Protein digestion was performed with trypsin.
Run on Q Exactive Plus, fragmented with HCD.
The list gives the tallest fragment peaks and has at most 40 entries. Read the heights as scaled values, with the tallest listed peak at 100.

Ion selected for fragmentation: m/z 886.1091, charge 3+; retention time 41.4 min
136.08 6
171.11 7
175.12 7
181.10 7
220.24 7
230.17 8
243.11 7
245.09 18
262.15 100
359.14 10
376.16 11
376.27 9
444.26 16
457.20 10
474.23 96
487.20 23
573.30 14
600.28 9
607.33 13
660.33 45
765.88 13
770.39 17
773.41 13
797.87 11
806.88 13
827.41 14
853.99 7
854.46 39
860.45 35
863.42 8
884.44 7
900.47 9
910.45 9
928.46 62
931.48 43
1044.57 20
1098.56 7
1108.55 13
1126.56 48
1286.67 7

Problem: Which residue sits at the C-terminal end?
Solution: Residue: arginine (R).

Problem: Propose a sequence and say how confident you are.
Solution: (tmt)-VDYYGTPTPM(ox)NQLASISVPDSR (0.99)

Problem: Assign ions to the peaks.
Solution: {"immonium Y": 136.08, "y1": 175.12, "tag ion": 230.17, "NQ internal": 243.11, "PM(ox) internal": 245.09, "y2": 262.15, "PM(ox)N internal": 359.14, "b2": 444.26, "y4-NH3": 457.20, "y4": 474.23, "PM(ox)NQ internal": 487.20, "y5": 573.30, "PM(ox)NQL internal": 600.28, "b3": 607.33, "y6": 660.33, "y14^2": 765.88, "b4": 770.39, "y7": 773.41, "b5": 827.41, "y8": 860.45, "a6": 900.47, "b6-H2O": 910.45, "b6": 928.46, "y9": 931.48, "y10": 1044.57, "a8": 1098.56, "b8-H2O": 1108.55, "b8": 1126.56, "y12": 1286.67}